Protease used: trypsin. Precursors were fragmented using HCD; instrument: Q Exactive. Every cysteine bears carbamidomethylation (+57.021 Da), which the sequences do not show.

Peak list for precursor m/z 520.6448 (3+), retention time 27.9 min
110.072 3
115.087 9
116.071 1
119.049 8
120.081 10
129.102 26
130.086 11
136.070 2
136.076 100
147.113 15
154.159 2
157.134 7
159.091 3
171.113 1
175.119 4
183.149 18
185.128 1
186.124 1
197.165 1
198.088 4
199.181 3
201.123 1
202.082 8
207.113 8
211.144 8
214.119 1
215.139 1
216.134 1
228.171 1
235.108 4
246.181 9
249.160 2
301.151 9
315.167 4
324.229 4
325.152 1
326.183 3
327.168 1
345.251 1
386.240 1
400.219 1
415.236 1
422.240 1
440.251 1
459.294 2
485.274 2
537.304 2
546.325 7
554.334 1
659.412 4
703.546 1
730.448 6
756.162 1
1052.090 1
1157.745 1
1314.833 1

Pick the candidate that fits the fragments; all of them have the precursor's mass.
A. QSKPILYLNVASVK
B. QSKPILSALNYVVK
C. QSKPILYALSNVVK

Choice C (QSKPILYALSNVVK).

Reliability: 0.99
Labelled peaks: 129.10 [y1-H2O]; 130.09 [y1-NH3]; 136.08 [immonium Y]; 147.11 [y1]; 157.13 [internal AL-CO]; 183.15 [internal PI-CO]; 185.13 [internal AL]; 186.12 [internal NV-CO]; 198.09 [b2-H2O]; 201.12 [internal LS]; 202.08 [internal SN]; 207.11 [internal YA-CO]; 211.14 [internal PI]; 214.12 [internal NV]; 216.13 [internal SK]; 228.17 [y2-H2O]; 235.11 [internal YA]; 246.18 [y2]; 301.15 [internal SNV]; 315.17 [internal LSN]; 324.23 [internal PIL]; 326.18 [b3-H2O]; 327.17 [b3-NH3]; 345.25 [y3]; 400.22 [internal SNVV]; 459.29 [y4]; 537.30 [b5-NH3]; 546.33 [y5]; 554.33 [b5]; 659.41 [y6]; 730.45 [y7]